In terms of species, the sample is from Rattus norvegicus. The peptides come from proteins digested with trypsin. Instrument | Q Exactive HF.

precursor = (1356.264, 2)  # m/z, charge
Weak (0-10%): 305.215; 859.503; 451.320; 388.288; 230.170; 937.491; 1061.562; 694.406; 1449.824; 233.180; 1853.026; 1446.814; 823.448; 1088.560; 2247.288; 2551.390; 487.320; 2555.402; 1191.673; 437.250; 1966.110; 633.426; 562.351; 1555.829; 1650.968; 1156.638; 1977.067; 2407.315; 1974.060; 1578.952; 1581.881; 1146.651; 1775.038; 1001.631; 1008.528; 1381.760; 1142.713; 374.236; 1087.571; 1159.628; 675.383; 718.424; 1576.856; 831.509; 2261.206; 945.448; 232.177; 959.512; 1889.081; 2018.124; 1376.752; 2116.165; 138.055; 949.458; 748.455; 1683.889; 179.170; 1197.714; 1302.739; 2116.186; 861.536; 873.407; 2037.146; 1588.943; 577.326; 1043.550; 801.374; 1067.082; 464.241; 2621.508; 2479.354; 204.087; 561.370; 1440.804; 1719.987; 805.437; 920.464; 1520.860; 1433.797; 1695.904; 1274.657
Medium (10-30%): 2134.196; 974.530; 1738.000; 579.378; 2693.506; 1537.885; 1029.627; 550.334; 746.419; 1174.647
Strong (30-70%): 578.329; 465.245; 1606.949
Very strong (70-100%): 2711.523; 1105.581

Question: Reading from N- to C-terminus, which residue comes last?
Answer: Lysine, K.

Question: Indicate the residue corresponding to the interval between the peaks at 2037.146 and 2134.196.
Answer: gap=97.050; residue=proline (P); residue mass=97.053

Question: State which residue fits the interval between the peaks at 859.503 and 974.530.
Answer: Measured gap 115.027 versus residue mass 115.027: a match to aspartate (D).

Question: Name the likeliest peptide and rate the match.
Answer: (tmtpro)-C(cam)IPALDSLK(tmtpro)PANEDQK(tmtpro) - very strong

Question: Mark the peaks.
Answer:
mz,ion
305.215,whole tag
437.250,a1
451.320,y1
465.245,b1
550.334,a2
561.370,y2-H2O
562.351,y2-NH3
578.329,b2
579.378,y2
633.426,internal SLK(tmtpro)
675.383,b3
694.406,y3
718.424,a4
746.419,b4
748.455,internal DSLK(tmtpro)
805.437,y4-H2O
823.448,y4
831.509,a5
859.503,b5
920.464,y5-NH3
937.491,y5
974.530,b6
1008.528,y6
1043.550,b7-H2O
1061.562,b7
1067.082,b14^2+
1087.571,y7-H2O
1088.560,y7-NH3
1105.581,y7
1146.651,a8
1156.638,b8-H2O
1174.647,b8
1520.860,y8-NH3
1537.885,y8
1578.952,a9
1588.943,b9-H2O
1606.949,b9
1650.968,y9
1719.987,y10-H2O
1738.000,y10
1775.038,b11
1853.026,y11
1889.081,b12
1966.110,y12
2018.124,b13
2037.146,y13
2116.186,y14-H2O
2134.196,y14
2247.288,y15
2261.206,b15
2711.523,precursor

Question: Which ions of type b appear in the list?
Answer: b1, b2, b3, b4, b5, b6, b7, b8, b9, b11, b12, b13, b14 and b15.

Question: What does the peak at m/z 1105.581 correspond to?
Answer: You are looking at y7 at m/z 1105.581, which corresponds to the last 7 residues (PANEDQK), charge 1+.